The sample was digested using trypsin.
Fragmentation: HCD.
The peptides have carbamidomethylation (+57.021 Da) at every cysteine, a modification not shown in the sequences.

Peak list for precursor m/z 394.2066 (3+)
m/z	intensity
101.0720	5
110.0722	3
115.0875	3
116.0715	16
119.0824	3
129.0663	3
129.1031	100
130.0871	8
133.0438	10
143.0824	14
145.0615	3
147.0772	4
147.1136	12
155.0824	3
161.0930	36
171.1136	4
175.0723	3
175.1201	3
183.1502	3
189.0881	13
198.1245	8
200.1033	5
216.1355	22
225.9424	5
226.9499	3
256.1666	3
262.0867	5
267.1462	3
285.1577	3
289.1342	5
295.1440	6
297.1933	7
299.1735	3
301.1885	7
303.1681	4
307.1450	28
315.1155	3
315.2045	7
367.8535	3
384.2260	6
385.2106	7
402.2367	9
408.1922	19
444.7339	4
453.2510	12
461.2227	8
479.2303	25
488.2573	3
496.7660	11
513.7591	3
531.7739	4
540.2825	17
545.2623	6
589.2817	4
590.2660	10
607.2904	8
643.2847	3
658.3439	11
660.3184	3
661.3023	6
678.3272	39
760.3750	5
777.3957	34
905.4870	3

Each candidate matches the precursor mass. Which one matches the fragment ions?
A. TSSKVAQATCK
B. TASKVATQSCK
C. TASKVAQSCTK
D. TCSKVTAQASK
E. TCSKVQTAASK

A
Matched fragment ions of the b and y series: 12 for A, 3 for B, 3 for C, 4 for D and 4 for E.

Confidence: near certain
What each peak is:
  147.1136 y1
  307.1450 y2
  408.1922 y3
  479.2303 y4
  607.2904 y5
  678.3272 y6
  777.3957 y7
  905.4870 y8
  453.2510 y8^2+
  496.7660 y9^2+
  540.2825 y10^2+
  189.0881 b2
  129.1031 y1-H2O
  130.0871 y1-NH3
  289.1342 y2-H2O
  461.2227 y4-H2O
  589.2817 y5-H2O
  590.2660 y5-NH3
  295.1440 y5-H2O^2+
  660.3184 y6-H2O
  661.3023 y6-NH3
  760.3750 y7-NH3
  444.7339 y8-NH3^2+
  488.2573 y9-NH3^2+
  531.7739 y10-NH3^2+
  161.0930 a2
  147.0772 int. SS-CO
  171.1136 int. VA
  175.0723 int. SS
  198.1245 int. SK-H2O
  200.1033 int. AQ
  216.1355 int. SK
  262.0867 int. TC
  285.1577 int. SSK-H2O
  297.1933 int. SKV-H2O
  299.1735 int. VAQ
  303.1681 int. SSK
  315.2045 int. SKV
  402.2367 int. SSKV
  101.0720 imm. Q
  133.0438 imm. C(cam)